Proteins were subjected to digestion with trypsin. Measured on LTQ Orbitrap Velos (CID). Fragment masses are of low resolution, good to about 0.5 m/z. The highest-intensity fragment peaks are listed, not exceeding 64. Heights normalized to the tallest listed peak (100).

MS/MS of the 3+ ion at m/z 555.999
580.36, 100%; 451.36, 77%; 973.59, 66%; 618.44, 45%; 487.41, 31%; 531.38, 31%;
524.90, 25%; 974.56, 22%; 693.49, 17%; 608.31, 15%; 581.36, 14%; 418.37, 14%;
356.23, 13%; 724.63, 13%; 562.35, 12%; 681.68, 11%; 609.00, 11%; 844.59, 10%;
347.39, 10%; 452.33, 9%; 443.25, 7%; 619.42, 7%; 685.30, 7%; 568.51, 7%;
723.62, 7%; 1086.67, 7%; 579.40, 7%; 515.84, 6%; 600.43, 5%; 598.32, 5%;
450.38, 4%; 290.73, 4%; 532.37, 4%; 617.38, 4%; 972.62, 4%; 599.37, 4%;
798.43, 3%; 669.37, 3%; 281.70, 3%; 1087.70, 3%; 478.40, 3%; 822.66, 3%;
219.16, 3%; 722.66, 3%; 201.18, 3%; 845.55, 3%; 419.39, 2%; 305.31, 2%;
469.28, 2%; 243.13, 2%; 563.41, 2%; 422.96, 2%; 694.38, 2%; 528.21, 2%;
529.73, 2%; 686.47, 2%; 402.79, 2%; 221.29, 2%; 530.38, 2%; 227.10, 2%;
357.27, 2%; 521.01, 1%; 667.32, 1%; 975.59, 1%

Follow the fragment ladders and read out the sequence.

The precursor, m/z 555.999 with charge state 3+, has neutral mass 1664.975 Da.

Take water plus a proton (19.018) as the start and read the y series from the C-terminus:
y1 451.36: +432.34 = K(+304.21)
y2 580.36: +129.00 = E
y3 693.49: +113.13 = L/I
y4 822.66: +129.17 = E
Remainder from the last y ion to MH+: 843.32 = an unread stretch

Stepping through the b ions from the N-terminus, beginning from a proton (1.007):
b1 418.37: +417.36 = L/I with the terminal +304.21
b2 531.38: +113.01 = L/I
b3 618.44: +87.06 = S
b5 844.59: +226.15 = a gap (could be E + P, or L/I + L/I, in either order)
b6 973.59: +129.00 = E
b7 1086.67: +113.08 = L/I
Going from the last b ion to the whole peptide (MH+ minus water): 561.30 = a gap (could be E + K(+304.21), in either order)

Reading, N- to C-terminus: (+304.21)-LLS[226.15 Da]ELEK(+304.21) (unresolved stretches are given as masses). L = Leu or Ile.

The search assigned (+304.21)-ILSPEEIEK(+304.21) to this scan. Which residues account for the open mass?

226.15 = PE (calculated 226.095)
Peptide mass: 1664.981 Da (calculated).

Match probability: 99%
What each peak is: 580.36 = y2, 451.36 = y1, 973.59 = b6, 618.44 = b3, 487.41 = b6 2+, 531.38 = b2, 524.90 = y6 2+, 974.56 = b6 isotope, 693.49 = y3, 608.31 = b8 2+, 581.36 = y2 isotope, 418.37 = b1, 562.35 = y2-H2O, 844.59 = b5, 347.39 = y3 2+, 452.33 = y1 isotope, 619.42 = b3 isotope, 568.51 = y7 2+, 1086.67 = b7, 515.84 = y6-H2O 2+, 600.43 = b3-H2O, 290.73 = y2 2+, 532.37 = b2 isotope, 1087.70 = b7 isotope, 478.40 = b6-H2O 2+, 822.66 = y4, 845.55 = b5 isotope, 419.39 = b1 isotope, 422.96 = b5 2+, 694.38 = y3 isotope